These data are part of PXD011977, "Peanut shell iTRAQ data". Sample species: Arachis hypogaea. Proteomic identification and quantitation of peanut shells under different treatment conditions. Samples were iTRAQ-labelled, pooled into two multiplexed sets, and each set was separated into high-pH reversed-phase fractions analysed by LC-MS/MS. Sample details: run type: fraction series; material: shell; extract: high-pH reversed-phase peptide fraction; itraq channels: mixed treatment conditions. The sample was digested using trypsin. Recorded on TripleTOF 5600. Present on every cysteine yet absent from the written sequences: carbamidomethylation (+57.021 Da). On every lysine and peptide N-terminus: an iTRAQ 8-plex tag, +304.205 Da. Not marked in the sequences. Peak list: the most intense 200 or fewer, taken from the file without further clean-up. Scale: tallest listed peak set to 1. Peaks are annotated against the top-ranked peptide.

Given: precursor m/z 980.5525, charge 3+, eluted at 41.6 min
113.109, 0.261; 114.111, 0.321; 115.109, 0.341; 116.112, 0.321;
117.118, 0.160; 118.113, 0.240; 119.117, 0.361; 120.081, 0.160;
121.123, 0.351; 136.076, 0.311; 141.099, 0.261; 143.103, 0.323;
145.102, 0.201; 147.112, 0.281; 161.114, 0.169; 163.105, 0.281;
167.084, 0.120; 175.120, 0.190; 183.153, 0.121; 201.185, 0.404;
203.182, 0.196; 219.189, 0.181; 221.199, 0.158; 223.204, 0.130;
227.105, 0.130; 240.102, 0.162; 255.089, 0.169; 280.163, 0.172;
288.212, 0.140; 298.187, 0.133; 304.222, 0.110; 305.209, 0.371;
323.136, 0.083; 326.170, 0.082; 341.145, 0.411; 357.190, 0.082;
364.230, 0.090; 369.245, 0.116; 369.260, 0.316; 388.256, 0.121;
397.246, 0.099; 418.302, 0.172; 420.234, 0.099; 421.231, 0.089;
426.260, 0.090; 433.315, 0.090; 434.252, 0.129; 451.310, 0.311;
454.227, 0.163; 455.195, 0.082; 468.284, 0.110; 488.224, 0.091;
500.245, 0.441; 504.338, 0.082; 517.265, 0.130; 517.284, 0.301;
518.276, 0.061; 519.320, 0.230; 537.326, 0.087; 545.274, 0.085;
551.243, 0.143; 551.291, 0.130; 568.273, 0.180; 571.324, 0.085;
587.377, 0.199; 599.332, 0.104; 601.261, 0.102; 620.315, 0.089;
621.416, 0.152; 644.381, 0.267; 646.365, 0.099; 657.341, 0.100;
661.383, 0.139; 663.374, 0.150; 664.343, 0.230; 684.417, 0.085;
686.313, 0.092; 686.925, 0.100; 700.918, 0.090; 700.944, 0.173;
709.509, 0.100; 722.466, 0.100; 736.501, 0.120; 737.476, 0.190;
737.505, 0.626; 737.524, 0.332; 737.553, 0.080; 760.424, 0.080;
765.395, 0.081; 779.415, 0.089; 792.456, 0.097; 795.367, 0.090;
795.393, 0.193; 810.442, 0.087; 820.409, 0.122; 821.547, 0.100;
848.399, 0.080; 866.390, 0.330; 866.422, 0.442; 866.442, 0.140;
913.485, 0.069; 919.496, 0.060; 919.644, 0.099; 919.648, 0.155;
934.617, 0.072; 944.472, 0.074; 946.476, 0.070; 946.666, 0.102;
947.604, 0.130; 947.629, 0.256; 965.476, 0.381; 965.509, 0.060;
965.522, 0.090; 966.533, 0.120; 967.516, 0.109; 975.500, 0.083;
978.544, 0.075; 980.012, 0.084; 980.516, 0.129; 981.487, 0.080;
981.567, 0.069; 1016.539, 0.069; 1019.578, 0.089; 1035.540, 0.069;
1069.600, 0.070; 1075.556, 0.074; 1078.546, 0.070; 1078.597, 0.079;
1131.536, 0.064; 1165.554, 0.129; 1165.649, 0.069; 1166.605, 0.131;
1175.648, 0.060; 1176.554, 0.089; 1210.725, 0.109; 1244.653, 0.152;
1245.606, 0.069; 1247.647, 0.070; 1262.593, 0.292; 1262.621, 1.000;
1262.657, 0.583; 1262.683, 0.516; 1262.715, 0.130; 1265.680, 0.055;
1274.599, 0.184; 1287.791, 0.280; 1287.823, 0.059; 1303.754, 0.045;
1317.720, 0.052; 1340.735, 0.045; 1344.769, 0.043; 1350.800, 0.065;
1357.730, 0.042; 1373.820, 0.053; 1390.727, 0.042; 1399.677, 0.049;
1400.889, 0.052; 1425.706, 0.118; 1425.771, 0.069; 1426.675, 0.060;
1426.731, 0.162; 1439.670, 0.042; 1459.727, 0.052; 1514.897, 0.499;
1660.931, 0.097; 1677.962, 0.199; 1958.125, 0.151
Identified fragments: 175.120 [y1 +R], 517.265 [y5], 664.343 [y6 +F], 795.393 [y7 +M], 866.422 [y8 +A], 965.476 [y9 +V], 1262.657 [y12 +PSL], 1425.706 [y13 +Y], 737.505 [b1 +K], 369.260 [b1 2+], 587.377 [b5 2+], 1287.791 [b6 +N], 1400.889 [b7 +L], 700.944 [b7 2+], 1514.897 [b8 +N], 1677.962 [b9 +Y], 500.245 [y5-NH3], 848.399 [y8-H2O], 1244.653 [y12-H2O], 1245.606 [y12-NH3], 1660.931 [b9-NH3], 1958.125 [b12-NH3], 709.509 [a1], 919.648 [a3], 323.136 [int(PEN-H2O)], 341.145 [int(PEN)], 397.246 [int(PSLV)], 454.227 [int(LPEN)], 468.284 [int(PSLVA)], 568.273 [int(PENLN)], 136.076 [immonium Y], 113.109 [reporter ion], 114.111 [reporter ion], 115.109 [reporter ion], 116.112 [reporter ion], 117.118 [reporter ion], 118.113 [reporter ion], 119.117 [reporter ion]
Best match: KPLPENLNYPSLVAMFPASSR, probability 99%
Modified residues: only the fixed ones | Formula: C120[13C]14H215N33[15N]2O36S | Calculated monoisotopic mass: 2938.6200 Da | Share of listed intensity explained: 35% | Bonds covered: 12 of 20 | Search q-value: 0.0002 | Measured neutral mass: 2938.636 Da | Stretches of unproven order: P2-E5, P10-L12, P17-S20